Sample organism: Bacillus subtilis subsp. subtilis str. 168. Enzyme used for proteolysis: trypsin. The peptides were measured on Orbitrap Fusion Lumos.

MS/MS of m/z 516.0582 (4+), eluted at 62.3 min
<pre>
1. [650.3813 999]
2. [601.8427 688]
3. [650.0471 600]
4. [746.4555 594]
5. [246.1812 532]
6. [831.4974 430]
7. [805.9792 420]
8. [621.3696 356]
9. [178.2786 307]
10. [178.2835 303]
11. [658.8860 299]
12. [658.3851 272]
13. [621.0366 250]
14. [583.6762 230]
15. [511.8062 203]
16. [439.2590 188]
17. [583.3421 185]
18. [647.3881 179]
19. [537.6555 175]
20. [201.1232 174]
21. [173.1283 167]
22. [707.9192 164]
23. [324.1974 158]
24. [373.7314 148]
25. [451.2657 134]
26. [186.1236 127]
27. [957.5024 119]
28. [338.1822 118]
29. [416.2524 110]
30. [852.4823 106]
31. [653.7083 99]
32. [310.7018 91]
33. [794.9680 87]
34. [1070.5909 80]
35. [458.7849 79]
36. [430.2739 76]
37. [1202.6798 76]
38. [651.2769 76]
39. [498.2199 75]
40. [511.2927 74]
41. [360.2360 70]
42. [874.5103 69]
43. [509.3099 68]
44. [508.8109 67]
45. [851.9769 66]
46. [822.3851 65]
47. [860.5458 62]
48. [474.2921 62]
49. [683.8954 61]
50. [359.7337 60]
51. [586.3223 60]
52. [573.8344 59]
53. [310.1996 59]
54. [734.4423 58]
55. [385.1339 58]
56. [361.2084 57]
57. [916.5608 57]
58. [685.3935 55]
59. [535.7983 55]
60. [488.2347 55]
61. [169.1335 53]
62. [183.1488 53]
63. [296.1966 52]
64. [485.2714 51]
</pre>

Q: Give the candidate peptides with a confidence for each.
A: LSIHPVVLGEGKPLFIDVK
Conf.: confident, 99%
Close rivals: none in contention

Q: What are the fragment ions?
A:
246.1812	y2 +VK
361.2084	y3 +D
474.2921	y4 +I
734.4423	y6 +LF
831.4974	y7 +P
416.2524	y7^2
508.8109	y9^2 +GK
1202.6798	y11 +GE
601.8427	y11^2
658.3851	y12^2 +L
439.2590	y12^3
707.9192	y13^2 +V
805.9792	y15^2 +PV
537.6555	y15^3
874.5103	y16^2 +H
583.3421	y16^3
621.0366	y17^3 +I
650.0471	y18^3 +S
201.1232	b2 +LS
451.2657	b4 +IH
647.3881	b6 +PV
324.1974	b6^2
746.4555	b7 +V
373.7314	b7^2
430.2739	b8^2 +L
916.5608	b9 +G
458.7849	b9^2
296.1966	b3-H2O
173.1283	a2
511.8062	precursor-NH3^4
186.1236	internal GK
338.1822	internal SIH
586.3223	internal PLFID
685.3935	internal PLFIDV
509.3099	y9^2 13C
583.6762	y16^3 13C
621.3696	y17^3 13C
650.3813	y18^3 13C
658.8860	y12^2 13C

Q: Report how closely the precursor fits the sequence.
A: Calculated m/z: 516.0581; error: +0.1 ppm.